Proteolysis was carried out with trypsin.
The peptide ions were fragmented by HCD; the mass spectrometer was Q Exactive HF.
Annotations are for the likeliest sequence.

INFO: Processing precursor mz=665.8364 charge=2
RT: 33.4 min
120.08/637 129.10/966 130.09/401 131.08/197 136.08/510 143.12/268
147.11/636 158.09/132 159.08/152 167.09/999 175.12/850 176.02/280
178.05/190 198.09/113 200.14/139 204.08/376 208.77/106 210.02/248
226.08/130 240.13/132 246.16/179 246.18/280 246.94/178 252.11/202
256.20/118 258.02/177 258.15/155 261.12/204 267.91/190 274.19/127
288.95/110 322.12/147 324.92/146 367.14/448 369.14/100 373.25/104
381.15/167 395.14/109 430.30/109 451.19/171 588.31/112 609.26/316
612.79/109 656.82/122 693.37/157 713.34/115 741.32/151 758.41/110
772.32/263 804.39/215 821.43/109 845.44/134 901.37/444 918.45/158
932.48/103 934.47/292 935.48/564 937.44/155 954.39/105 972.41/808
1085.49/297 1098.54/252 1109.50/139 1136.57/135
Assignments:
  147.11 y1 +K
  246.18 y2 +V
  430.30 y4 +AI
  252.11 b2 +H(+57.02)G
  381.15 b3 +E
  609.26 b5 +ID
  772.32 b6 +Y
  901.37 b7 +E
  451.19 b7^2
  972.41 b8 +A
  1085.49 b9 +I
  129.10 y1-18
  130.09 y1-17
  954.39 b8-18
  167.09 a1
  136.08 immonium Y
Match: H(+57.02)GEIDYEAIVK
How sure: tentative, 60%
Other possibilities: (+57.02)-HGEIDYEAIVK (doubtful, 15%)
These differ only in where the modification sits.